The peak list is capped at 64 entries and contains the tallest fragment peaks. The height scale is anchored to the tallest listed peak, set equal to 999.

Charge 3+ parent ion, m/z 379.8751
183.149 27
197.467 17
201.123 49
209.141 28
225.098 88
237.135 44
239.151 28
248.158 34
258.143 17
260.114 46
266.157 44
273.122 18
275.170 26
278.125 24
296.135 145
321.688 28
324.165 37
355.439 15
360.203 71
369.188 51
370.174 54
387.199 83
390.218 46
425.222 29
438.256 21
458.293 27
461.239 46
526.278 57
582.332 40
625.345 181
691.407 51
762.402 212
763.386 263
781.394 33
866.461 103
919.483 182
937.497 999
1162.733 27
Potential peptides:
1. SIASHVRPDR (very strong)
Modifications: none; Molecular formula: C47H80N18O15; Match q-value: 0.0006; Organism: Homo sapiens; Measured neutral mass: 1136.603 Da; Order not shown by the fragments: S1-I2, V6-R7, P8-R10
Interpreted peaks:
183.149 27 ?
197.467 17 ?
201.123 49 b2
209.141 28 internal-HV-28
225.098 88 internal-SH
237.135 44 internal-HV
239.151 28 ?
248.158 34 ?
258.143 17 ?
260.114 46 ?
266.157 44 ?
273.122 18 y2-17
275.170 26 ?
278.125 24 internal-ASH-18
296.135 145 internal-ASH
321.688 28 y5^2
324.165 37 internal-SHV
355.439 15 ?
360.203 71 ?
369.188 51 y3-18
370.174 54 y3-17
387.199 83 y3
390.218 46 y6^2
425.222 29 y7-17^2
438.256 21 ?
458.293 27 ?
461.239 46 ?
526.278 57 y4-17
582.332 40 ?
625.345 181 y5-17
691.407 51 ?
762.402 212 y6-17
763.386 263 ?
781.394 33 ?
866.461 103 y7
919.483 182 y8-18
937.497 999 y8
1162.733 27 ?

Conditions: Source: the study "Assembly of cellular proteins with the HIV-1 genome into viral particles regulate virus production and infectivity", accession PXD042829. The material is from Homo sapiens. Sample details: strain: SupT1; material: Flag immunoprecipitate from cell lysate. Peptides were produced with trypsin as the protease. Note that the instrument was Q Exactive. Multiply charged fragments may be listed at their singly charged m/z, since the data were charge-deconvoluted.